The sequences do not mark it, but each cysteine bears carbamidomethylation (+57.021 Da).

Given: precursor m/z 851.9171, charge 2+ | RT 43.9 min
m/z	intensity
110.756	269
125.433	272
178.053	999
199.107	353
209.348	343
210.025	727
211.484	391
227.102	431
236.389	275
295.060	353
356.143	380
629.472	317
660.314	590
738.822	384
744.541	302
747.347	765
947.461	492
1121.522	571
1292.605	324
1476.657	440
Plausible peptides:
  LLPEESSSLSPVECR (highly likely, 90%)
Monoisotopic mass: 1701.8244 Da; Precursor mass error: -2.8 ppm; Matched intensity: 40%; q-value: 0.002; Precursor neutral mass: 1701.820 Da; Stretches of unproven order: P3-E5, S8-L9, P11-R15
Annotated peaks:
356.143  internal-PEE
660.314  y5
738.822  y13²⁺
747.347  y6
947.461  y8
1121.522  y10
1476.657  y13

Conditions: Enzymatic digestion was performed using trypsin. Precursors were fragmented using HCD; instrument: Q Exactive.